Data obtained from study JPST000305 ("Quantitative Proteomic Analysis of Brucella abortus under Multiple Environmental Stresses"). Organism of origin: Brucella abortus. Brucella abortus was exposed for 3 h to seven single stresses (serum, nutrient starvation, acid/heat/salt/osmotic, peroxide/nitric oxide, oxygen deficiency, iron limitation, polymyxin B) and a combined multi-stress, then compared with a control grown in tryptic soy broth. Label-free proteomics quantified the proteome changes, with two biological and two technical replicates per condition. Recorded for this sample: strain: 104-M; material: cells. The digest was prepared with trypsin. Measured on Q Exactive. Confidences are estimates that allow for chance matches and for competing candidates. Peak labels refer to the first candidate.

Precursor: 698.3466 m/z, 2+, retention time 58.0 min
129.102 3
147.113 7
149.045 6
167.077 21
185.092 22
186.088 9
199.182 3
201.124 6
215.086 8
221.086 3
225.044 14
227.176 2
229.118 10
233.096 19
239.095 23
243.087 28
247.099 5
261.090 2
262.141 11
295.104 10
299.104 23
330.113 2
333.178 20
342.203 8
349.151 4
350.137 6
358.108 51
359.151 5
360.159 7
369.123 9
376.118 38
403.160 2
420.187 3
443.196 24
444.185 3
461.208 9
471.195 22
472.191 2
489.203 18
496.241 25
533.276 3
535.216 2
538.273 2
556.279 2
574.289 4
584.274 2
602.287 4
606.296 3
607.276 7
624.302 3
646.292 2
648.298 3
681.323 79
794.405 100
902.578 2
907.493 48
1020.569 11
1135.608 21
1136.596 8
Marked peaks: 129.102: y(1)-H2O, 147.113: y(1), 186.088: int GQ, 199.182: int LI-CO, 201.124: int DL-CO, 227.176: int LI, 229.118: int DL, 233.096: a(2), 261.090: b(2), 262.141: y(2), 333.178: y(3), 342.203: int DLI, 349.151: int GQY, 350.137: int YAD, 358.108: b(3)-H2O, 360.159: int MDL, 376.118: b(3), 420.187: int GQYA, 461.208: a(4), 471.195: b(4)-H2O, 489.203: b(4), 496.241: y(4), 574.289: a(5), 584.274: b(5)-H2O, 602.287: b(5), 606.296: y(5)-H2O, 607.276: y(5)-NH3, 624.302: y(5), 681.323: y(6), 794.405: y(7), 907.493: y(8), 1020.569: y(9), 1135.608: y(10)
Potential peptides:
1) EMDLILGQYADK, probability 0.99
Monoisotopic mass: 1394.6752 Da
Mass error: +2.5 ppm
Share of listed intensity explained: 70%
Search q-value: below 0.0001
Protein's organism: Brucella abortus
Residues whose order the peaks leave open: E1-M2